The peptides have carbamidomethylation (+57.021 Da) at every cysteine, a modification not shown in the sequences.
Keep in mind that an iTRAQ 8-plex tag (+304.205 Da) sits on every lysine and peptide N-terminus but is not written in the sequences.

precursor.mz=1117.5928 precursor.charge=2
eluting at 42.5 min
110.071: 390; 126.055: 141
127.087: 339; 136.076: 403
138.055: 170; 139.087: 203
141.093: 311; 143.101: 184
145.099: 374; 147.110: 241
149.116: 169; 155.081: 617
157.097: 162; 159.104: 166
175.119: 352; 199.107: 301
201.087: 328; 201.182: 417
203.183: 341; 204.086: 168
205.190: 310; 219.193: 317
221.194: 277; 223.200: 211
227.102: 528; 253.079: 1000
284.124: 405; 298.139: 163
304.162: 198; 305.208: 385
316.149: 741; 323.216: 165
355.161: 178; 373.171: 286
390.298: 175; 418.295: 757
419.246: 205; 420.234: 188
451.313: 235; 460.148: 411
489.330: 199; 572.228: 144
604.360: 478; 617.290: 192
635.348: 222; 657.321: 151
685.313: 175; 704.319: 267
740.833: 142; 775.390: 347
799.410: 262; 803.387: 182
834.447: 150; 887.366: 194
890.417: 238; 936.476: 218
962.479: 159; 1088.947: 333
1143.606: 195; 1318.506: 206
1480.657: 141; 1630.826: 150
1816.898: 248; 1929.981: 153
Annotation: 175.119 y1 | 304.162 y2 | 390.298 a1 | 418.295 b1 | 489.330 b2 | 604.360 b3 | 617.290 y5 | 704.319 y6 | 803.387 y7 | 834.447 b5 | 1143.606 y11 | 1630.826 y16 | 1816.898 y18
Leading candidate: IADTETGVGAIVVSPSEER, probability 99%
Formula: C88[13C]7H160N25[15N]O35 | Bond coverage: 10 of 18 | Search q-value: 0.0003 | Organism: Penaeus vannamei | Precursor neutral mass: 2233.171 Da | Order not shown by the fragments: T4-E5, T6-V8, G9-V12, P15-E17

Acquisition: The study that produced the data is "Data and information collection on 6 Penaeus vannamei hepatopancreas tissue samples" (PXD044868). Species: Penaeus vannamei. Conditions of this sample: material: hepatopancreas; treatment: white spot syndrome virus infection; time: 12 h post infection. For digestion, trypsin was used. Data acquired on Q Exactive HF.